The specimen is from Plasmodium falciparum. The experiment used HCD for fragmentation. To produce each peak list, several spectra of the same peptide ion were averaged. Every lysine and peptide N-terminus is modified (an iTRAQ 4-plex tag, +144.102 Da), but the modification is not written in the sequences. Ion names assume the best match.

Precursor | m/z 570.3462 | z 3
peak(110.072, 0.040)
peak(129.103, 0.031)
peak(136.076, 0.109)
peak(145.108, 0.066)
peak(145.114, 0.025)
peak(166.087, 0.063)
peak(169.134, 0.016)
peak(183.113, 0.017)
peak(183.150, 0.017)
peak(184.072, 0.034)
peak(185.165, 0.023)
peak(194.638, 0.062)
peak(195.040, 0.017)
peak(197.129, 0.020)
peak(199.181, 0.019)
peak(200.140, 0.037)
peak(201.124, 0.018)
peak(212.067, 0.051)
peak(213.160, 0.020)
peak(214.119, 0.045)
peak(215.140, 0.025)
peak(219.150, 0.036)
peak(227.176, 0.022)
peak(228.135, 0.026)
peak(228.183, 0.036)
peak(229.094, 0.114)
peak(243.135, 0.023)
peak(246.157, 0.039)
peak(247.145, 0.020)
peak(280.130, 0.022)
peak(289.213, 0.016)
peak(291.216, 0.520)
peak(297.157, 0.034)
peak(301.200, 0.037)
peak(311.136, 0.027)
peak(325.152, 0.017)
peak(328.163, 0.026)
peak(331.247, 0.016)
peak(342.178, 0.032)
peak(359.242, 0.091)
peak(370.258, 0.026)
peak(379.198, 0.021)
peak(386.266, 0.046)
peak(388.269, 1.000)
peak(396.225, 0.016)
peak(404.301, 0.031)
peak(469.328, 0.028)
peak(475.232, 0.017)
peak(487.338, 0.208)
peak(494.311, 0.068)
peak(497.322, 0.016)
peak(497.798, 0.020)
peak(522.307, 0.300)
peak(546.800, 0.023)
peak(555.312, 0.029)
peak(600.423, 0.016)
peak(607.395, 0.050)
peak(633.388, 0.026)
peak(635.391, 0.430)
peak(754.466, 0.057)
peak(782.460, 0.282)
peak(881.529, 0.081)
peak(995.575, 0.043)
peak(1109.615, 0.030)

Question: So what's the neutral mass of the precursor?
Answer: 1708.017 Da, found by subtracting 1.00728 from the m/z and multiplying the difference by 3.

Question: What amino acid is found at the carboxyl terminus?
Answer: Lysine (K).

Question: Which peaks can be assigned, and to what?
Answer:
  388.269 y2
  291.216 y1
  635.391 b4
  522.307 b3
  782.460 b5
  487.338 y3
  229.094 int(NN)
  136.076 imm Y
  359.242 b2
  881.529 b6
  494.311 a3
  145.108 cleaved tag
  194.638 y2++
  754.466 a5
  607.395 a4
  214.119 int(VN)
  995.575 b7
  246.157 b1
  200.140 int(NI-CO)
  219.150 int(FV-CO)
  342.178 int(NNI)
  1109.615 b8
  469.328 y3-H2O
  370.258 y2-H2O
  328.163 int(VNN)
  228.135 int(NI)
  185.165 int(IV-CO)
  213.160 int(IV)
  247.145 int(FV)
  197.129 int(VP)
  475.232 int(FVNN)
  600.423 y4
  169.134 int(VP-CO)
  331.247 a2

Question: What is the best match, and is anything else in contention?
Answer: TIYLFVNNIVPK, probability 99%

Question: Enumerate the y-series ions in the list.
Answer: y1, y2, y3 and y4.